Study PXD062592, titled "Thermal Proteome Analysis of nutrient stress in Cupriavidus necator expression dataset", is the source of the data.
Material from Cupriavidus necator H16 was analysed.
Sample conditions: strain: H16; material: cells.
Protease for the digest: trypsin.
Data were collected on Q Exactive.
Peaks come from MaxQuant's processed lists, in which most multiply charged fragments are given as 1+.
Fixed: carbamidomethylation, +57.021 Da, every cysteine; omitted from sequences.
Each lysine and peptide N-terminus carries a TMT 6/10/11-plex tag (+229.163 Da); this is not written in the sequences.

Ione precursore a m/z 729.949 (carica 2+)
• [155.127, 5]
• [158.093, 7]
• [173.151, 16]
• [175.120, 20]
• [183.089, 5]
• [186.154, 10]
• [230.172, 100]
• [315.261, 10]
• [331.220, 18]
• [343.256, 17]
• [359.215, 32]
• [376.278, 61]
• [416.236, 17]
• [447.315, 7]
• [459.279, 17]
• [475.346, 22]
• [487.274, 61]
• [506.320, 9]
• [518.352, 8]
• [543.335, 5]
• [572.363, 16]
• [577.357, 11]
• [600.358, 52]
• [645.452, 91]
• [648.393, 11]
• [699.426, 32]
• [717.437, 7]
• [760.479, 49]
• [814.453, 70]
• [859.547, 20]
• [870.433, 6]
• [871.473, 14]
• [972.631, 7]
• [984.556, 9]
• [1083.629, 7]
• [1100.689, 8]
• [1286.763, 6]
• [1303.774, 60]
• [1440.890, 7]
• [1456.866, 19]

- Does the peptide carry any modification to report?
  The answer is no.

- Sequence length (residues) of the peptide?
  9 residues long.

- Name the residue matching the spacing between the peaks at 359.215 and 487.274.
  The step is 128.059; glutamine (Q) has residue mass 128.059 and matches it.

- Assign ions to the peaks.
  376.278  y1 +K
447.315  y2 +A
760.479  y5 +EAI
859.547  y6 +V
972.631  y7 +I
1100.689  y8 +Q
359.215  b1 +E
487.274  b2 +Q
600.358  b3 +I
699.426  b4 +V
1083.629  b8
331.220  a1
459.279  a2
572.363  a3
230.172  whole tag

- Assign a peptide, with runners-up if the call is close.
  EQIVEAIAK
Probability correct: 0.98